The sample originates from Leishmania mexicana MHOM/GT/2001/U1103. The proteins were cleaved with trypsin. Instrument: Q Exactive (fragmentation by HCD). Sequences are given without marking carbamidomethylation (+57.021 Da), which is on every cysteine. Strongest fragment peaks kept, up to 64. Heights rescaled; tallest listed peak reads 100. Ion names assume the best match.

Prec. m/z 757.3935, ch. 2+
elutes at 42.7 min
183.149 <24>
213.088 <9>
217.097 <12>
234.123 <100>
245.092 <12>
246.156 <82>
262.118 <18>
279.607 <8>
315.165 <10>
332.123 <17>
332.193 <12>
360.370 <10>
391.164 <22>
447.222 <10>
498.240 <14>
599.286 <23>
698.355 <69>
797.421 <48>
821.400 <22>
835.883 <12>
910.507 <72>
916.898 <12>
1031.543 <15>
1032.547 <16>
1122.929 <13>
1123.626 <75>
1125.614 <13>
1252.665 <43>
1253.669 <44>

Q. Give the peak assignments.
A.
- 246.156: y2
- 498.240: y4
- 599.286: y5
- 698.355: y6
- 797.421: y7
- 910.507: y8
- 1123.626: y11
- 1252.665: y12
- 262.118: b2
- 391.164: b3
- 245.092: b2-NH3
- 234.123: a2
- 1253.669: y12 13C

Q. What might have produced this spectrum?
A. NFEGGVLVVTHDAR
Confidence in the match: 0.99